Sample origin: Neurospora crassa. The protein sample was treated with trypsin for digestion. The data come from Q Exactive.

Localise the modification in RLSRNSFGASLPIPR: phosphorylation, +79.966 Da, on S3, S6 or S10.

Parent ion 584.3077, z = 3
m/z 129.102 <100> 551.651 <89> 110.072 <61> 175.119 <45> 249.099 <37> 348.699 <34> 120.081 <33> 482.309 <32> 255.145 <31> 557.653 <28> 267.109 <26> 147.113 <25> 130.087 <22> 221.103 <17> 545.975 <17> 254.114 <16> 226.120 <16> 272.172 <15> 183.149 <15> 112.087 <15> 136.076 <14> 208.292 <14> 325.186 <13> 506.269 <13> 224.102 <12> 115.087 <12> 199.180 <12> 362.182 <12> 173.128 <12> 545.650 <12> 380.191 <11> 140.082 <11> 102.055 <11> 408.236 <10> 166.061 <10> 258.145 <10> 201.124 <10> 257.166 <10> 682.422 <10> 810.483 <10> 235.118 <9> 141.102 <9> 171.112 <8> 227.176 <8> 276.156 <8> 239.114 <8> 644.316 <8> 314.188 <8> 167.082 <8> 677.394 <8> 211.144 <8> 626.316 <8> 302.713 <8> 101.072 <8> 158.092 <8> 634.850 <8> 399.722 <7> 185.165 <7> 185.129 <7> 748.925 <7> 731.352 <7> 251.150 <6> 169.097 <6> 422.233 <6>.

The modification lies on S6, hence RLSRNS[+79.9663]FGASLPIPR. b4²⁺ at 257.166 and b5²⁺ at 314.188 will fit S6 but will not fit S3. The ion evidence from y6 at 682.422 and y8 at 810.483 matches a modified S6 and not a modification on S10.

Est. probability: 0.90
Lower-ranked matches: RLS[+79.9663]RNSFGASLPIPR (0.05)
Assigned peaks (top candidate): 112.087 Imm-R-NH3 | 120.081 Imm-F | 158.092 y1-NH3 | 175.119 y1 | 255.145 y2-NH3 | 257.166 b4²⁺ | 272.172 y2 | 314.188 b5²⁺ | 348.699 b6-H3PO4²⁺ | 422.233 b7-H3PO4²⁺ | 482.309 y4 | 551.651 p-H3PO4³⁺ | 634.850 b12-H3PO4²⁺ | 682.422 y6 | 748.925 y14-H3PO4²⁺ | 810.483 y8